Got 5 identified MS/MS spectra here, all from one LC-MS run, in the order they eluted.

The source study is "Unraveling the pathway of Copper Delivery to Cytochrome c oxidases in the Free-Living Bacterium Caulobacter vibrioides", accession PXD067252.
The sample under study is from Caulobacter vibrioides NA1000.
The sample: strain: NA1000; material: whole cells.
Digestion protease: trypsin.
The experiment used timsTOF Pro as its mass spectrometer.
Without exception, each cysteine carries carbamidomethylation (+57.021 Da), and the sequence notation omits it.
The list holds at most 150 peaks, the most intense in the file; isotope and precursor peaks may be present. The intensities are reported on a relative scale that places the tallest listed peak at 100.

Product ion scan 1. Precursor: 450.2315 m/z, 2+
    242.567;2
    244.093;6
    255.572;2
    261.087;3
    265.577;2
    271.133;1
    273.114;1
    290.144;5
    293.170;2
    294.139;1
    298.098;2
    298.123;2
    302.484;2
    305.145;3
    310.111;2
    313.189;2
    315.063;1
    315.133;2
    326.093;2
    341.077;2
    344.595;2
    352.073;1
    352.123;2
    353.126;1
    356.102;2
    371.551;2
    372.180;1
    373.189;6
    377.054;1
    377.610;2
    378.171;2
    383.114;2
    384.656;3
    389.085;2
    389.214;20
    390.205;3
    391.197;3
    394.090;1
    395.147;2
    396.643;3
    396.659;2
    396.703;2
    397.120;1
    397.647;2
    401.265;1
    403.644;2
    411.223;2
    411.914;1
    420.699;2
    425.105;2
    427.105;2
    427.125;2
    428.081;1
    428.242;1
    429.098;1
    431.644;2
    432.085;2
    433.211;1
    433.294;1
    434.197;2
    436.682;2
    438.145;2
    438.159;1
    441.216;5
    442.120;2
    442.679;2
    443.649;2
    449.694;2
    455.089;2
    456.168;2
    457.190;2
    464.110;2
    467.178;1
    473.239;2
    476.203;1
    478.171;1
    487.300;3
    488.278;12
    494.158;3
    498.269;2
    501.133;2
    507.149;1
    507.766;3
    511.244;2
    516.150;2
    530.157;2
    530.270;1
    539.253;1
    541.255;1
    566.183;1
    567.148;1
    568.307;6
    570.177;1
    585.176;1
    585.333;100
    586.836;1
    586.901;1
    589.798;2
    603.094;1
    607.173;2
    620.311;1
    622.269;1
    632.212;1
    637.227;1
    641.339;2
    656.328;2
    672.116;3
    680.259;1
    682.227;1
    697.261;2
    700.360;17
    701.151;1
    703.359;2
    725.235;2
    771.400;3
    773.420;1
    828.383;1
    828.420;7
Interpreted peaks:
290.144,y2
389.214,y3
488.278,y4
585.333,y5
293.170,y5++
700.360,y6
771.400,y7
828.420,y8
315.133,b4
511.244,b6
273.114,y2-NH3
372.180,y3-NH3
568.307,y5-NH3
244.093,internal GAD
411.223,internal DPVV
Peptide: AGADPVVDR
Confidence: 99%
PTMs: none
Matched intensity: 51%
Protein's organism: Caulobacter vibrioides
Order not shown by the fragments: D8-R9

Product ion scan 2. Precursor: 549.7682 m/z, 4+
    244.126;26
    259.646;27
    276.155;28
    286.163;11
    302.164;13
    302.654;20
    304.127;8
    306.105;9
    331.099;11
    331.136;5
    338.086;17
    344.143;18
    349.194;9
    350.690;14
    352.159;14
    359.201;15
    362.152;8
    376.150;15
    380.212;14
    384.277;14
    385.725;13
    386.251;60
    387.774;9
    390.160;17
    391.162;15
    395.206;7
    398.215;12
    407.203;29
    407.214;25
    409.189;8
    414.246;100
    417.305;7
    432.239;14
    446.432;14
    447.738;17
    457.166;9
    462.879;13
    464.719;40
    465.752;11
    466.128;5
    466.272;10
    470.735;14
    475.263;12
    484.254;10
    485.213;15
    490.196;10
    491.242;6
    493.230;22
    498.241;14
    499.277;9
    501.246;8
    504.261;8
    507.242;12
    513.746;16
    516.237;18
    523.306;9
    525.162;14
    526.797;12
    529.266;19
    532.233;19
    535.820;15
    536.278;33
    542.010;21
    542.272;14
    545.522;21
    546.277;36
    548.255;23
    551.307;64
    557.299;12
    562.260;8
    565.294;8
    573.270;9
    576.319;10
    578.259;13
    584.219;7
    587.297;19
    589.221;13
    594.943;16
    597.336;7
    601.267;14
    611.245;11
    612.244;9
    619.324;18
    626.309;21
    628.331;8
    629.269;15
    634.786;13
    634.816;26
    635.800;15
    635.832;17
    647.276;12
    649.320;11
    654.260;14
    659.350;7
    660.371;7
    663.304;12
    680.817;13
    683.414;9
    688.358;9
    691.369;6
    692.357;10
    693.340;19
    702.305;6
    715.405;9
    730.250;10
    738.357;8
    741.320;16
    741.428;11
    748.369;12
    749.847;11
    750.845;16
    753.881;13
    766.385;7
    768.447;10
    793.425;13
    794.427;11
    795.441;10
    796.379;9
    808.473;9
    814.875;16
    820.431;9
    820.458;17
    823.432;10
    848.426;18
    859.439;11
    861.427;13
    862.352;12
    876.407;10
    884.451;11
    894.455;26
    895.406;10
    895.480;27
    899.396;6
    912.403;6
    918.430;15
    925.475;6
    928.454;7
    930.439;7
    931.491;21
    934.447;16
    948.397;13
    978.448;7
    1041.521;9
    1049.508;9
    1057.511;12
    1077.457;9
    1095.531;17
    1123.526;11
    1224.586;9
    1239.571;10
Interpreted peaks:
276.155,y2
536.278,y4
793.425,y6
894.455,y7
447.738,y7++
1057.511,y8
529.266,y8++
634.816,y10++
749.847,y12++
594.943,y14+++
414.246,b4
407.203,b7++
464.719,b8++
626.309,y10-NH3++
741.320,y12-NH3++
814.875,y13-NH3++
796.379,b7-NH3
386.251,a4
359.201,internal TTR
395.206,internal SGIH
490.196,internal DPNY
794.427,y6 isotope
Peptide: RSGIHFDDPNYTTRPYEK
Confidence: 99%
PTMs: none
Matched intensity: 25%
Protein's organism: Caulobacter vibrioides
Order not shown by the fragments: R1-I4, H5-F6, P9-N10, T13-R14, P15-Y16, E17-K18

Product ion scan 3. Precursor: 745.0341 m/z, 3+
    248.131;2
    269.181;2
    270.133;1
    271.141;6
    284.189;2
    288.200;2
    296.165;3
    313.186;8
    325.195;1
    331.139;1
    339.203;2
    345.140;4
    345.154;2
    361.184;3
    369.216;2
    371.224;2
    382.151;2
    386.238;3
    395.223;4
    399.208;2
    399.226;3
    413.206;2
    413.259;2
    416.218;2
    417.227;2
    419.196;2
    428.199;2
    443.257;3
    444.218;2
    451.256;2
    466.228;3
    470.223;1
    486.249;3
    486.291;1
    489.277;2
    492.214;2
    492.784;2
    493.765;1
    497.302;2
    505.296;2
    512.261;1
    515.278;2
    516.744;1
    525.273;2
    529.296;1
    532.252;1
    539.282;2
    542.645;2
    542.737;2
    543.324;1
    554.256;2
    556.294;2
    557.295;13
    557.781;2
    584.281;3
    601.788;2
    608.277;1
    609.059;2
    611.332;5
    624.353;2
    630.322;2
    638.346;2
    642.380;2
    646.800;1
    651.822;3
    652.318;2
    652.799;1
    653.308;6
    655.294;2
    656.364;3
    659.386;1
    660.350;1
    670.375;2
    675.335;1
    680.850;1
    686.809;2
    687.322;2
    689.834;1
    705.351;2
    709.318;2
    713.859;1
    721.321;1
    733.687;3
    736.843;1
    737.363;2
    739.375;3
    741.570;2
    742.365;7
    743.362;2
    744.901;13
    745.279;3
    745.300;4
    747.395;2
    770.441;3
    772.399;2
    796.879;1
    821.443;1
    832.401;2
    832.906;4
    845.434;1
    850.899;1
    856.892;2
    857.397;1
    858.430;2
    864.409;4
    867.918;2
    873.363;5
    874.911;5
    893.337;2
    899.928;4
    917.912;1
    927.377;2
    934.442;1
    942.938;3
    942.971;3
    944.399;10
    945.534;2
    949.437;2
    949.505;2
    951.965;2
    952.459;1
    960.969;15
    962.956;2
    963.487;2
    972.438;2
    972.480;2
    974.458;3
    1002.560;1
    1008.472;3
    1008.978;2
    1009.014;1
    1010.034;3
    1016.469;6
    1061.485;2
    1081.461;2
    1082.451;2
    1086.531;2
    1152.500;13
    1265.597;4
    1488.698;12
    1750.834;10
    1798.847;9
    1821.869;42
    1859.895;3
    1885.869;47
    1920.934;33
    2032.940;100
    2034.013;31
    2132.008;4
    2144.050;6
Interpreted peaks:
361.184,y3
873.363,y7
944.399,y8
1081.461,y9
1152.500,y10
1265.597,y11
689.834,y12++
739.375,y13++
796.879,y14++
832.401,y15++
1750.834,y16
1821.869,y17
1920.934,y18
960.969,y18++
2034.013,y19
313.186,b3
972.480,b19++
927.377,y8-NH3
951.965,y18-H2O++
1009.014,y19-NH3++
2144.050,y20-H2O
296.165,b3-NH3
395.223,b4-NH3
963.487,b19-H2O++
345.140,internal ASAD
399.226,internal ADVL
832.906,y15++ isotope
952.459,y18-H2O++ isotope
Peptide: AQIVASADVLIAHAQSCHADR
Confidence: 90%
PTMs: only the fixed ones
Matched intensity: 33%
Protein's organism: Caulobacter vibrioides
Order not shown by the fragments: A1-Q2, Q15-H18, D20-R21

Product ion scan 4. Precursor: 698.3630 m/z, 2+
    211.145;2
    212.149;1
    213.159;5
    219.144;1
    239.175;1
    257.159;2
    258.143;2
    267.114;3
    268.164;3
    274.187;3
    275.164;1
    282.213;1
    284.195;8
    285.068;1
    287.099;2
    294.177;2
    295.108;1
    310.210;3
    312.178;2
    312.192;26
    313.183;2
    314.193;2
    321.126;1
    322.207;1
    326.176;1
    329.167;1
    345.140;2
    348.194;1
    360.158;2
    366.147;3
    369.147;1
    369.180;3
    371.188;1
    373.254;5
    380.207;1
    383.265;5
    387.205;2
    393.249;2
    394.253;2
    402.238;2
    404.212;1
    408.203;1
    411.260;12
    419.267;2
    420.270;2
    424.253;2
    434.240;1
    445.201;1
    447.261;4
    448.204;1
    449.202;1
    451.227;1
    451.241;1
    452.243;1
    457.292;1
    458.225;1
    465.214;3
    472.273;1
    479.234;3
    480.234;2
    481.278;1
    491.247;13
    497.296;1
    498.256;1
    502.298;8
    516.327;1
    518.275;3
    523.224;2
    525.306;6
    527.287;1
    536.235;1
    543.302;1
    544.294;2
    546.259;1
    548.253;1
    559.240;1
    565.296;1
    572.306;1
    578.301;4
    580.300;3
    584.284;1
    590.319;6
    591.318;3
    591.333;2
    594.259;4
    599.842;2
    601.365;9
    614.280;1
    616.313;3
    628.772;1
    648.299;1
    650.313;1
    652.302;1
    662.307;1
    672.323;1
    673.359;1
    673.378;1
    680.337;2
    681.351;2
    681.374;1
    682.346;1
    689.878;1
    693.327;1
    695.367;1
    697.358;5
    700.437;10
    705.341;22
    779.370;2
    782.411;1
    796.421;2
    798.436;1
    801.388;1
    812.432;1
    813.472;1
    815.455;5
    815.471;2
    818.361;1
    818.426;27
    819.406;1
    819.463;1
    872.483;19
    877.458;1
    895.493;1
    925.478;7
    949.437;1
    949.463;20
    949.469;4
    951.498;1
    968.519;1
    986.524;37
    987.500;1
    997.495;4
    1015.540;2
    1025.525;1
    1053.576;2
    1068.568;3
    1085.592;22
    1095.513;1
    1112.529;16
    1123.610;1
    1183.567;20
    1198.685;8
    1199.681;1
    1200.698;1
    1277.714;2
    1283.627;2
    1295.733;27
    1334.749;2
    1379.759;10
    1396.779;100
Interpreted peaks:
404.212,y3
491.247,y4
590.319,y5
705.341,y6
818.426,y7
949.463,y8
1112.529,y9
1183.567,y10
213.159,b2
284.195,b3
447.261,b4
578.301,b5
257.159,y2-H2O
258.143,y2-NH3
572.306,y5-H2O
1095.513,y9-NH3
548.253,y9-NH3++
673.378,b6-H2O
419.267,a4
345.140,internal SEQ
360.158,internal MID
366.147,internal AYM
465.214,internal VAYM
479.234,internal AYMI
523.224,internal YMID
480.234,internal AYMI isotope
591.318,y5 isotope
Peptide: LVAYMIDVSEQK
Confidence: 99%
PTMs: none
Matched intensity: 27%
Protein's organism: Caulobacter vibrioides
Order not shown by the fragments: L1-V2, E10-K12

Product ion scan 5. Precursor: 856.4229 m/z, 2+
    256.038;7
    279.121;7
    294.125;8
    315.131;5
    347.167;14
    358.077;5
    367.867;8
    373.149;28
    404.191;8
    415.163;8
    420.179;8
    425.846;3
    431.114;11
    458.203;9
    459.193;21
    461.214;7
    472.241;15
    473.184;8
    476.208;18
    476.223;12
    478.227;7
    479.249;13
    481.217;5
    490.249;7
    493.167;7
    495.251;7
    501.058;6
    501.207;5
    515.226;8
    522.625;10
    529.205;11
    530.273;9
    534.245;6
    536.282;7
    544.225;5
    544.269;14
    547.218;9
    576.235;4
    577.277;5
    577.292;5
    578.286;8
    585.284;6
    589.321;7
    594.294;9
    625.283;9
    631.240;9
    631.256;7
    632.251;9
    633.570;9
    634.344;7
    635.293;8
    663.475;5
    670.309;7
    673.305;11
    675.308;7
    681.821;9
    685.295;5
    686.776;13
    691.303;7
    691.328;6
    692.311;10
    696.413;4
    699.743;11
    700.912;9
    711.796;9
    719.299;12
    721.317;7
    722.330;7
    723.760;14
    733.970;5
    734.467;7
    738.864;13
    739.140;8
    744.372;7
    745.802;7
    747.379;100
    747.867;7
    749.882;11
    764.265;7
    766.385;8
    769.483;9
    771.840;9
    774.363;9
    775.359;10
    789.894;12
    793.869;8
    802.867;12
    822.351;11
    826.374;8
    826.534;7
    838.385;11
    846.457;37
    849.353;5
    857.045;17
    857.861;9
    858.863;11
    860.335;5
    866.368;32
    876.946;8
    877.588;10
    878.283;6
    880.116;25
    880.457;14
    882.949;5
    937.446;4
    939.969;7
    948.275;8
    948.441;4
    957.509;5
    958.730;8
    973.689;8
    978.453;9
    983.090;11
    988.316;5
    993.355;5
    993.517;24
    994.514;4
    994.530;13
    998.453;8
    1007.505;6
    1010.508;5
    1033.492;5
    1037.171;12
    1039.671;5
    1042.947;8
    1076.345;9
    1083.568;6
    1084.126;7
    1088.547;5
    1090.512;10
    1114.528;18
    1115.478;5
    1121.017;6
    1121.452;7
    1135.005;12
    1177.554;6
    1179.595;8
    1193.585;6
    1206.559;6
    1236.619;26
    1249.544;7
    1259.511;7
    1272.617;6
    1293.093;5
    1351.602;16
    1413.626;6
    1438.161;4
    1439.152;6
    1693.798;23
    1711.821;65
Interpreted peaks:
490.249,y4
577.277,y5
747.379,y7
846.457,y8
993.517,y9
1179.595,y10
1236.619,y11
347.167,b3
476.208,b4
719.299,b6
866.368,b7
472.241,y4-H2O
738.864,y13-NH3++
774.363,y14-NH3++
458.203,b4-H2O
459.193,b4-NH3
515.226,b5-H2O
849.353,b7-NH3
838.385,a7
1711.821,precursor
373.149,internal EGW
501.207,internal QEGW
994.514,y9 isotope
Peptide: FAQEGWFVGLSDIDK
Confidence: 99%
PTMs: none
Matched intensity: 32%
Protein's organism: Caulobacter vibrioides
Order not shown by the fragments: F1-Q3, G9-L10, D12-K15